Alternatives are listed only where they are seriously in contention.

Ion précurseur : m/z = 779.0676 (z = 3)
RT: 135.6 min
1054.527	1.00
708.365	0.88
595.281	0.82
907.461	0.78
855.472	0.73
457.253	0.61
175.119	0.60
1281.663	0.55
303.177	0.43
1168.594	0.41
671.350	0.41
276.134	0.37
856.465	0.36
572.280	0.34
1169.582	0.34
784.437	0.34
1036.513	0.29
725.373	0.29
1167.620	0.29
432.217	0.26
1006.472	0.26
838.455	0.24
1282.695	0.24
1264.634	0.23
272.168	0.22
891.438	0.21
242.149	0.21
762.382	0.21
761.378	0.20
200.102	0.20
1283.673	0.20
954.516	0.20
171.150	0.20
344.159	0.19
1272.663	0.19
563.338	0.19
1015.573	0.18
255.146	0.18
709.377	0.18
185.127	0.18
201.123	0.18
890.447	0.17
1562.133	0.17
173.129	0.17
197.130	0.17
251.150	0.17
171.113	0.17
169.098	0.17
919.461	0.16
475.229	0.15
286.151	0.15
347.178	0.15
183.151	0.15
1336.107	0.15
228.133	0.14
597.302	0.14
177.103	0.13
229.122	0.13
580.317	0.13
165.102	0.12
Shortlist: {"AGFQAIHLSEINFQALYEQR": "high, 99%"}
Formula: C106H159N29O31
Protein: Protein-export protein SecB (secB, Q1LRT6)
Residues: 126-145
Protein's organism: Cupriavidus metallidurans
Neutral mass: 2334.181 Da
Order not shown by the fragments: A1-F3, Q4-A5, I6-H7, S9-E10, Q14-A15
Labelled peaks:
173.129: LS-CO internal
175.119: y1
185.127: AI internal
200.102: QA internal
201.123: LS internal
228.133: IN internal
251.150: IH internal
276.134: b3
286.151: y2-NH3
303.177: y2
432.217: y3
475.229: b5
595.281: y4
708.365: y5
725.373: b7
762.382: y6-NH3
838.455: b8
907.461: y7
1036.513: b10-H2O
1054.527: b10
1167.620: b11
1264.634: b12-NH3
1281.663: b12

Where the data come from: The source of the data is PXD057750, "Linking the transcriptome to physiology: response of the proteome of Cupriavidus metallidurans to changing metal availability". This one is from Cupriavidus metallidurans CH34. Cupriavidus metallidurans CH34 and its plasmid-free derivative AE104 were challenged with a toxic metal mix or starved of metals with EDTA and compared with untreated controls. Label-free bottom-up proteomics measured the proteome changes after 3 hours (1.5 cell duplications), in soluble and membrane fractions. The sample: medium: Tris-buffered mineral salt medium with sodium gluconate. Enzymatic digestion was performed using trypsin. The fragmentation method was HCD, and the measurements were made on Orbitrap Exploris 480.